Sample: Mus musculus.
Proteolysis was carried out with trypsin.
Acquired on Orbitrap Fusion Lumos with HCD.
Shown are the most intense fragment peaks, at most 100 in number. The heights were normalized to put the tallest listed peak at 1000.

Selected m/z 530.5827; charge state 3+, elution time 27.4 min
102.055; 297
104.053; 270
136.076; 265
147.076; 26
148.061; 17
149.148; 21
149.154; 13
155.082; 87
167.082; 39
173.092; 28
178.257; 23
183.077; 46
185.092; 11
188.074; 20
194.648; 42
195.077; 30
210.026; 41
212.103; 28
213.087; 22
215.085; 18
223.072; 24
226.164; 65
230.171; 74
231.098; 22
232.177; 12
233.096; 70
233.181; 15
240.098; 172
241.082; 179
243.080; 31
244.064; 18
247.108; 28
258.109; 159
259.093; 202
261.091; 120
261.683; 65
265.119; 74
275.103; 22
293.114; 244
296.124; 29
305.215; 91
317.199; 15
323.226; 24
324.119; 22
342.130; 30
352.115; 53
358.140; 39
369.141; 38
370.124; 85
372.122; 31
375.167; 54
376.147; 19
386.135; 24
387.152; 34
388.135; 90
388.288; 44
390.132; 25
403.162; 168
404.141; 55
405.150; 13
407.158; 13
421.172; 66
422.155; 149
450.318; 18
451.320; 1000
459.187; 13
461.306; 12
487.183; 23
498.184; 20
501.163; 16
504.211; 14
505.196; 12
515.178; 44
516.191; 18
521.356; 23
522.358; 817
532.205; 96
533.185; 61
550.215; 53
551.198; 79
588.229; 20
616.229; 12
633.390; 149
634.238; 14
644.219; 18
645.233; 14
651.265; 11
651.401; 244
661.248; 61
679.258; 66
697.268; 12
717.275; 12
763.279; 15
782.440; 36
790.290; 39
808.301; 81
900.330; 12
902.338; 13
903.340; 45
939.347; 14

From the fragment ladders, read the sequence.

The precursor's neutral mass is 1588.726 Da, given m/z 530.5827 and charge 3+.

y ions, from the C-terminus, starting at water plus a proton (19.018):
y1 451.320: +432.302 = K(+304.21)
y2 522.358: +71.038 = A
y3 651.401: +129.043 = E
y4 782.440: +131.039 = M
Interval from the last y ion to the full peptide (MH+): 807.29 = an unresolved gap

b series, reading in from the N-terminus, initial value a proton (1.007):
b2 258.109: +257.102 = possibly A + W, or C(+57.02) + P, or E + Q
b3 421.172: +163.063 = Y
b4 550.215: +129.043 = E
b5 679.258: +129.043 = E
b6 808.301: +129.043 = E
b7 939.347: +131.046 = M
Whole peptide (MH+, less water) minus the last b ion: 632.38 = an unresolved gap

Sequence with mass gaps: {257.102}YEEEMEAK(tmtpro).

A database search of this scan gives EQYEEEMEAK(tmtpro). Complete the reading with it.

- EQ: calculated 257.101, observed 257.102
Its calculated mass is 1588.725 Da, and the precursor gives 1588.726.

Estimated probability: 99%
Assignments: 451.320 (y(1)); 522.358 (y(2)); 102.055 (a(1)); 104.053 (Imm-M); 136.076 (Imm-Y); 651.401 (y(3)); 293.114 (YE internal); 259.093 (EE internal); 241.082 (b(2)-NH3); 240.098 (b(2)-H2O); 403.162 (b(3)-H2O); 258.109 (b(2)); 633.390 (y(3)-H2O); 422.155 (YEE internal); 261.091 (EM internal); 532.205 (b(4)-H2O); 305.215 (whole tag); 388.135 (EEE internal); 370.124 (EEE-H2O internal); 808.301 (b(6)); 551.198 (YEEE internal); 265.119 (YE-CO internal); 233.096 (EM-CO internal); 421.172 (b(3)); 679.258 (b(5)); 261.683 (y(2) 2+); 226.164 (y(1) 2+); 533.185 (b(4)-NH3); 661.248 (b(5)-H2O); 404.141 (b(3)-NH3); 550.215 (b(4)); 790.290 (b(6)-H2O); 782.440 (y(4)); 372.122 (EEM-H2O internal); 243.080 (EM-H2O internal); 390.132 (EEM internal); 275.103 (YE-H2O internal); 231.098 (EE-CO internal); 317.199 (y(3)-H2O 2+); 939.347 (b(7)); 651.265 (a(5))